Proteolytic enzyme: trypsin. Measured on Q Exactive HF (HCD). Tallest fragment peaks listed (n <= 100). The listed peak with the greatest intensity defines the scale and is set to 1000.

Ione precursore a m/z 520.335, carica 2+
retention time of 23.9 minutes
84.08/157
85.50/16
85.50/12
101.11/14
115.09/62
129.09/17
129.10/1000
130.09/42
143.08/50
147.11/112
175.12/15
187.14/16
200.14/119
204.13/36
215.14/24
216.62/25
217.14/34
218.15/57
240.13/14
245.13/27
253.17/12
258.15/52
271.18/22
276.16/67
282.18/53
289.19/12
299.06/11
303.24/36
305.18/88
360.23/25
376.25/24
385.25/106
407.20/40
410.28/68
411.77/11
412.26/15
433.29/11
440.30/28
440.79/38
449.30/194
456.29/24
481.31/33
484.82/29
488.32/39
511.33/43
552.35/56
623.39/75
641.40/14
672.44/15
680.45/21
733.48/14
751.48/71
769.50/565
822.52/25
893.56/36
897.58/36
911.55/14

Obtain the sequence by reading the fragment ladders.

The precursor's neutral mass is 1038.655 Da, given m/z 520.335 and charge 2+.

y series (read from the C-terminus; start 19.018, water plus a proton):
y1 147.11: +128.09 = K
y2 218.15: +71.04 = A
y3 289.19: +71.04 = A
y4 360.23: +71.04 = A
y5 488.32: +128.09 = K
y ion 672.44: +184.12 = maybe A + L/I; order not shown
y ion 769.50: +97.06 = P
The last y ion falls 270.16 short of MH+, which corresponds to maybe N + R; order not shown

The b ladder begins at 1.007 (a proton) and is read from the N-terminus:
b2 143.08: +142.07 = perhaps A + A
b3 271.18: +128.10 = K
b ion 552.35: +281.17 = unidentified residues
b ion 680.45: +128.10 = K
b ion 751.48: +71.03 = A
b ion 822.52: +71.04 = A
b ion 893.56: +71.04 = A
Delta mass, final b ion to full peptide (MH+ minus water): 128.09 = K

These steps get as far as {142.07}KP{184.12}KAAAK, leaving the gaps open.

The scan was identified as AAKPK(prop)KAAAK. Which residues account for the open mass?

142.07: AA, 142.074 by calculation
184.12: K(prop), 184.121 by calculation
Its calculated mass is 1038.655 Da, and the precursor gives 1038.655.

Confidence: 90%
Annotated peaks:
y1	147.11
y2	218.15
y3	289.19
y4	360.23
y5	488.32
y6	672.44
y7	769.50
y7²⁺	385.25
y8²⁺	449.30
y9²⁺	484.82
b2	143.08
b3	271.18
b5	552.35
b6	680.45
b7	751.48
b7²⁺	376.25
b8	822.52
b8²⁺	411.77
b9	893.56
y1-H2O	129.10
y1-NH3	130.09
y2-H2O	200.14
y8-NH3²⁺	440.79
b3-H2O	253.17
b7-H2O	733.48
a2	115.09
parent-H2O²⁺	511.33
int. PK(prop)	282.18
int. KPK(prop)	410.28
int. AKPK(prop)	481.31
int. PK(prop)KAAA	623.39
imm K-NH3	84.08
imm K	101.11